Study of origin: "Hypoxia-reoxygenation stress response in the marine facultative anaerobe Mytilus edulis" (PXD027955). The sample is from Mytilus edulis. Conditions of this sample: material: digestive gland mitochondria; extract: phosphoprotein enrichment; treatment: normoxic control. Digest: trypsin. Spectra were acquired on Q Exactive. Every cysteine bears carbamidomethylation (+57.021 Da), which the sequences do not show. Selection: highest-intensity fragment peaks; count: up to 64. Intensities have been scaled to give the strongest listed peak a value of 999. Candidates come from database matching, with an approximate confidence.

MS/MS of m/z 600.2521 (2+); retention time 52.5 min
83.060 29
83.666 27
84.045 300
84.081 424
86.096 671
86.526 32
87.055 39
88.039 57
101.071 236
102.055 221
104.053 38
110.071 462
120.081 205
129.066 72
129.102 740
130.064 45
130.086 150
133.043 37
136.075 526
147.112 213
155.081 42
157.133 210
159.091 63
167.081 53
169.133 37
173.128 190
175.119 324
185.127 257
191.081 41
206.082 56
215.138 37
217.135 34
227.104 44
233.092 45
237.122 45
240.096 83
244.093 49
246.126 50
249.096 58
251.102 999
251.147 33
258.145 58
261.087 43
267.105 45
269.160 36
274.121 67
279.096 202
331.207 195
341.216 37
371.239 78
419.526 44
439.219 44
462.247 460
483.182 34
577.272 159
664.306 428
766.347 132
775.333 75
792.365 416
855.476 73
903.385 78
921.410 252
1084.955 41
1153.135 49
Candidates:
#1 DYEQSDMGVR [confident]
Chemical formula: C48H74N14O20S
Intensity explained: 48%
Backbone bonds with an ion: 7 of 9
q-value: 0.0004
Protein's organism: Mytilus edulis
Neutral mass: 1198.490 Da
Order not fixed by the main ion series: D1-Y2, G8-V9
Marked peaks: y1 (175.119) | y3 (331.207) | y4 (462.247) | y5 (577.272) | y6 (664.306) | y7 (792.365) | y8 (921.410) | b2 (279.096) | y7-NH3 (775.333) | b2-H2O (261.087) | a1 (88.039) | a2 (251.102) | imm E-H2O (84.045) | imm Q (101.071) | imm E (102.055) | imm M (104.053) | imm Y (136.075)